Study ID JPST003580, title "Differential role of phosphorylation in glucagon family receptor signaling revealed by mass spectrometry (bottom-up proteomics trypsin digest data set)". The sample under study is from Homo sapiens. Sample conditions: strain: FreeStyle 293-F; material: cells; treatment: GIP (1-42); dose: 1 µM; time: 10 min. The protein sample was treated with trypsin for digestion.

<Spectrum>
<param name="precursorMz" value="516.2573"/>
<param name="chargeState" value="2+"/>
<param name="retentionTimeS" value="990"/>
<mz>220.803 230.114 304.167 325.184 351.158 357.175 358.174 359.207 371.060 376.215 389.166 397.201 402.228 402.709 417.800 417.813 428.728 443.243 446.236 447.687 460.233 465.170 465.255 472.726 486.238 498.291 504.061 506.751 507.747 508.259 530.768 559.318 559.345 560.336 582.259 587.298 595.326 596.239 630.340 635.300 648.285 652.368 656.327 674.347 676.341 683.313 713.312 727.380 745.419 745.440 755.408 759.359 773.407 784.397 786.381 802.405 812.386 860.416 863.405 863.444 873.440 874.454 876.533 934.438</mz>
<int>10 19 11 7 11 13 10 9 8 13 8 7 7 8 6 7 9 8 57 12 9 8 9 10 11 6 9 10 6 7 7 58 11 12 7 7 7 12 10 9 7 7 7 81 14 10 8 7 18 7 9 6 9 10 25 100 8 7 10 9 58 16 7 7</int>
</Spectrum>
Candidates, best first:
* [+57.0215]-TAQDLSSPR, probability 0.80
Interpreted peaks:
230.114 → b2
357.175 → int(QDL)
358.174 → b3
359.207 → y3
446.236 → y4
507.747 → precursor-NH3++
559.318 → y5
656.327 → y6-H2O
674.347 → y6
784.397 → y7-H2O
802.405 → y7
873.440 → y8